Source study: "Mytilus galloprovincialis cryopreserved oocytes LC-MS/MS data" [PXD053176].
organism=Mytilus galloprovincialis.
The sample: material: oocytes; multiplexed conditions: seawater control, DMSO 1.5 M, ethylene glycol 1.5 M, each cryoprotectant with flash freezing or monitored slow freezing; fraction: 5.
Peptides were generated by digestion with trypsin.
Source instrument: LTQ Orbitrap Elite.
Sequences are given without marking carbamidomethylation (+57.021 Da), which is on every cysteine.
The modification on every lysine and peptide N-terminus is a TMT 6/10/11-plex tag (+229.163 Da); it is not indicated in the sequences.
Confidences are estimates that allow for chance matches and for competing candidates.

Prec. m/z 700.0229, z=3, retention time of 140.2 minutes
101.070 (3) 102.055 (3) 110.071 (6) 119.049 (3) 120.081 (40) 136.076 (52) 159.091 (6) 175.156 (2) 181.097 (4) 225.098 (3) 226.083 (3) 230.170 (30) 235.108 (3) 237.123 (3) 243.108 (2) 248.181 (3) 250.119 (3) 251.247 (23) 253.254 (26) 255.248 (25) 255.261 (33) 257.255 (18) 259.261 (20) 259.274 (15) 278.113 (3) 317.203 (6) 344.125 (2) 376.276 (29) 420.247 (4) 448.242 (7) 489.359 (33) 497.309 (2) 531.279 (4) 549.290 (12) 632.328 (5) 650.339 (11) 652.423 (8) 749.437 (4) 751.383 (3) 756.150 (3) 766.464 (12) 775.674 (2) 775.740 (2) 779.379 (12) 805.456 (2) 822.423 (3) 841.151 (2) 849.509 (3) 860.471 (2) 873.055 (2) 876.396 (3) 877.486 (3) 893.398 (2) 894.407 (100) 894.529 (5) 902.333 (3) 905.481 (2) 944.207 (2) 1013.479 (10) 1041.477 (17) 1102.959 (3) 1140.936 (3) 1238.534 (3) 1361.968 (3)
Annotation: 376.28 -> y1, 489.36 -> y2, 652.42 -> y3, 766.46 -> y4, 894.53 -> y5, 317.20 -> b1, 448.24 -> b2, 549.29 -> b3, 650.34 -> b4, 779.38 -> b5, 894.41 -> b6, 1041.48 -> b7, 749.44 -> y4-NH3, 531.28 -> b3-H2O, 632.33 -> b4-H2O, 876.40 -> b6-H2O, 420.25 -> a2, 751.38 -> a5, 1013.48 -> a7, 243.11 -> QN internal, 250.12 -> NY-CO internal, 278.11 -> NY internal, 101.07 -> immonium Q, 102.06 -> immonium E, 120.08 -> immonium F, 136.08 -> immonium Y, 230.17 -> tag ion
Suggested sequence: SMTTEDFYQNYLK (prob. 99%)
PTMs: only the fixed ones
Monoisotopic mass: 2097.0494 Da
Bonds covered: 12 of 12
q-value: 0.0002
Species: Mytilus galloprovincialis
Observed mass: 2097.047 Da
Stretches of unproven order: none